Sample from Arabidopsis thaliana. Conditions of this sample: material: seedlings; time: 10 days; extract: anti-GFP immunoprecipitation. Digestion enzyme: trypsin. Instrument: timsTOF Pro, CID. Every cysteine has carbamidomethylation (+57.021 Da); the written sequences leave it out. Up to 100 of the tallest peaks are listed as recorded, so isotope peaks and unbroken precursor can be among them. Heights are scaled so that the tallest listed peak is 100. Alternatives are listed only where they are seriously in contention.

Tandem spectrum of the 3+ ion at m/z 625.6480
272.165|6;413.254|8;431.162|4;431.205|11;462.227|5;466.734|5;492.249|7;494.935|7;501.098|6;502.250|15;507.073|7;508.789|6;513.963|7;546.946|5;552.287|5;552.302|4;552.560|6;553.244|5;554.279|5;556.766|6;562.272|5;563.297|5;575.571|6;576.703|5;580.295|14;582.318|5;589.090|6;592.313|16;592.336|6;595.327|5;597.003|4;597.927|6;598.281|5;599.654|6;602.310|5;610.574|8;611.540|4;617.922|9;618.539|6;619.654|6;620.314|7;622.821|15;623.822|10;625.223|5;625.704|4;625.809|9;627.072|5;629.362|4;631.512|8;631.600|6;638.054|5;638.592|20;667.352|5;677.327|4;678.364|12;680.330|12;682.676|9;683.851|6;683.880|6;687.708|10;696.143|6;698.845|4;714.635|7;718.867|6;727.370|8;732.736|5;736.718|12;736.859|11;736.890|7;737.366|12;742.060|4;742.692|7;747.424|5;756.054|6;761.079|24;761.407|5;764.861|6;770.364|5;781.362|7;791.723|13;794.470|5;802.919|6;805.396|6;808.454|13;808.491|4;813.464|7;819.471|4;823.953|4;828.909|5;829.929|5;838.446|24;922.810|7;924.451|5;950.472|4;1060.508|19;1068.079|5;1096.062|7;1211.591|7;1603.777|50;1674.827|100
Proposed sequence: SLAMLDAIHDSEKSTEK - 99%
Monoisotopic mass: 1873.9091 Da | Precursor error: +6.9 ppm | Matched intensity: 27% | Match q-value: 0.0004 | Measured neutral mass: 1873.922 Da
Marked peaks: 1674.827 -> y15 | 1603.777 -> y14 | 1060.508 -> y9 | 622.821 -> y11(2+) | 680.330 -> y12(2+) | 431.205 -> int AMLD | 592.336 -> y5 | 272.165 -> b3 | 619.654 -> p-H2O(3+) | 828.909 -> y15-H2O(2+) | 462.227 -> y8(2+)